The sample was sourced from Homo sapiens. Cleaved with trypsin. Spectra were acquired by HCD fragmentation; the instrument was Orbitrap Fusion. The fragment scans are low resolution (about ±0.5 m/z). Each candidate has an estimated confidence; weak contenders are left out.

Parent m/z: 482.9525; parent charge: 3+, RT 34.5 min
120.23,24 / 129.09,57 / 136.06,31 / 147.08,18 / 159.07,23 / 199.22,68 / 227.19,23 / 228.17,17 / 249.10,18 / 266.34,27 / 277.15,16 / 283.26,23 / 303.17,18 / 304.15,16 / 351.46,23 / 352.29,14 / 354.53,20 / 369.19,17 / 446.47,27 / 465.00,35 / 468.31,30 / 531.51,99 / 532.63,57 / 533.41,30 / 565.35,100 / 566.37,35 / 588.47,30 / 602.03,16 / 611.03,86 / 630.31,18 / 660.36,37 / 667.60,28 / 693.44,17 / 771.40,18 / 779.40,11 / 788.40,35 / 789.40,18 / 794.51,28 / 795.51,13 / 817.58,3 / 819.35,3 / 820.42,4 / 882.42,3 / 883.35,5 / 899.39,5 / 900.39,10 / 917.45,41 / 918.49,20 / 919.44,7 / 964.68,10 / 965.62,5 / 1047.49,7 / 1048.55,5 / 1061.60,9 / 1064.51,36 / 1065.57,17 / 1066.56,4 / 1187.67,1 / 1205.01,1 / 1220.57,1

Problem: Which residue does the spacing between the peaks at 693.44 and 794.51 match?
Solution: Here the gap is 101.07, a match for threonine (T) with its residue mass of 101.05.

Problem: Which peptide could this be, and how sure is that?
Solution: GTLNPGLTKPPVPR (0.99)

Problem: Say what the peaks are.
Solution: 565.35: y5, 531.51: y10^2+, 566.37: y5 isotope, 468.31: y4, 588.47: y11^2+ or b12^2+, 794.51: y7, 283.26: y5^2+, 159.07: b2, 693.44: y6, 369.19: b4-NH3 or b8-H2O^2+, 795.51: y7 isotope, 964.68: y9, 1061.60: y10, 965.62: y9 isotope, 882.42: b9

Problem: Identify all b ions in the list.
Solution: b2 and b9.